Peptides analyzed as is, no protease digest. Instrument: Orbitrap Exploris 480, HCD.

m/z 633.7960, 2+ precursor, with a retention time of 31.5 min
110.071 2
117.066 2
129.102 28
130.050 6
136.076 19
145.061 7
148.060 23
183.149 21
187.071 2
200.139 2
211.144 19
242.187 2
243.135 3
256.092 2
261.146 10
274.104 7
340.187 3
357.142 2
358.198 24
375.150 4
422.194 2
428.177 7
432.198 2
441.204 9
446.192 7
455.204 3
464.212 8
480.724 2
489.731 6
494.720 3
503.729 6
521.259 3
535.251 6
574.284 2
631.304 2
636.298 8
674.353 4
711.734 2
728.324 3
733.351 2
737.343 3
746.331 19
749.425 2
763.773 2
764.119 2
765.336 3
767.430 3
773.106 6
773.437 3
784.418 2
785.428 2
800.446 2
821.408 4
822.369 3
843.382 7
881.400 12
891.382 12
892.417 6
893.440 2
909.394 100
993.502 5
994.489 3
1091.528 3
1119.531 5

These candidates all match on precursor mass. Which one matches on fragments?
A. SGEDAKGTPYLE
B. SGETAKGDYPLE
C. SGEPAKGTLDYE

Candidate B: SGETAKGDYPLE. Counting the matched b and y ions gives 11 for A, 18 for B and 5 for C.

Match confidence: near certain
Peak identities:
a2	117.07
y1-H2O	130.05
Y immonium	136.08
b2	145.06
y1	148.06
int PL-CO	183.15
int GE	187.07
int AK	200.14
int PL	211.14
y2-H2O	243.14
b3-H2O	256.09
y2	261.15
b3	274.10
y3-H2O	340.19
b4-H2O	357.14
y3	358.20
b4	375.15
b5-H2O	428.18
b5	446.19
b9++	455.20
int KGDY	464.21
b10-H2O++	494.72
b10++	503.73
y4	521.26
b6	574.28
b7	631.30
y5	636.30
b8-H2O	728.32
b8	746.33
y7	821.41
a9	881.40
b9-H2O	891.38
b9	909.39
y9	993.50
b11	1119.53